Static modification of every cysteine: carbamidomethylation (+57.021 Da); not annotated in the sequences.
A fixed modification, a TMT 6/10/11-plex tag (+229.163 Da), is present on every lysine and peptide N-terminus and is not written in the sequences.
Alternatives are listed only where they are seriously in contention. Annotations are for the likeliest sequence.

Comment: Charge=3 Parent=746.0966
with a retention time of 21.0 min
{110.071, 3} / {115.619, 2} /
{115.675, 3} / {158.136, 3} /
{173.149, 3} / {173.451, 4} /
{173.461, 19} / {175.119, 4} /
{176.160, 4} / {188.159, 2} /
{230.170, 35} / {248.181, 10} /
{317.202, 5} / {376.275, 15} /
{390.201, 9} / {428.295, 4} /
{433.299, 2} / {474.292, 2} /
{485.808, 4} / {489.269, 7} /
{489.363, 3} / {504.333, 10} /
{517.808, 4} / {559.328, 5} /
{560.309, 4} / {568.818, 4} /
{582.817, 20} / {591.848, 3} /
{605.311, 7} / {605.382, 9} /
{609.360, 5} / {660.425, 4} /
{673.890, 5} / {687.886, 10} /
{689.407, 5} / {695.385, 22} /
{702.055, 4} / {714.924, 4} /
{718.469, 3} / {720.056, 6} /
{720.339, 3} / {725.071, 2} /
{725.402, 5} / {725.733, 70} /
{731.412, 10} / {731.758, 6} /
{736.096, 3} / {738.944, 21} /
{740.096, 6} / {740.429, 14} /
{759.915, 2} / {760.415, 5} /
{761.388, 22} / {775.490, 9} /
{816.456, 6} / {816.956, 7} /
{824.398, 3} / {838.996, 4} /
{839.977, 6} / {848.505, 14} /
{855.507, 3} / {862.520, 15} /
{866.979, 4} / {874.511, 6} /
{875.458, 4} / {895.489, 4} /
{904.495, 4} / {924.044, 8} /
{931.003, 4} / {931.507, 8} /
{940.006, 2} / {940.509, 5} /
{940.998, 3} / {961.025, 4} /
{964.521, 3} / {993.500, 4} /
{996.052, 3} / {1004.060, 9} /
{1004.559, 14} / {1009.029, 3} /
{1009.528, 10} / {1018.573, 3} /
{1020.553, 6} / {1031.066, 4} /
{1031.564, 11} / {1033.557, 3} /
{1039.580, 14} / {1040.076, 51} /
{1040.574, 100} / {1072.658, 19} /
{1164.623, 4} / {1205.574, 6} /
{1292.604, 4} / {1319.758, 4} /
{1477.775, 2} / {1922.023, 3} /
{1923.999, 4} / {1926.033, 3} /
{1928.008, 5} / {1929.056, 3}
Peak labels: 230.170 intact tag; 376.275 y1; 390.201 b1; 489.269 b2; 504.333 y3; 560.309 b3; 582.817 b6(2+); 605.382 y4; 687.886 b8(2+); 718.469 y5; 720.339 b4; 731.412 b9(2+); 740.096 precursor-18(3+); 740.429 precursor-17(3+); 759.915 b10(2+); 775.490 y6; 816.456 b11(2+); 816.956 b11(2+)+i; 838.996 y12(2+); 862.520 y7; 866.979 b12(2+); 874.511 y13(2+); 895.489 b13(2+); 924.044 y14(2+); 931.003 b14(2+); 931.507 b14(2+)+i; 1072.658 y9; 1164.623 b6
Leading candidate: CVACSKPISGLTGAK (confidence 99%)
PTMs: only the fixed ones; Monoisotopic mass: 2235.2688 Da; Precursor error: -0.4 ppm; Matched intensity: 29%; Taxon: Homo sapiens; Precursor neutral mass: 2235.268 Da; Order not shown by the fragments: S5-K6, P7-I8
Looks chimeric with: KM(ox)NVSPDVNYEELAR (3+), giving 175.119 y1; 848.505 b3; 993.500 y8; 1205.574 y10; 1292.604 y11

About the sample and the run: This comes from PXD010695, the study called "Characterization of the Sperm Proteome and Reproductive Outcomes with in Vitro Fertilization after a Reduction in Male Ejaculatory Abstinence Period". The analysed material came from Homo sapiens. Digest: trypsin. These are HCD spectra acquired on Orbitrap Fusion.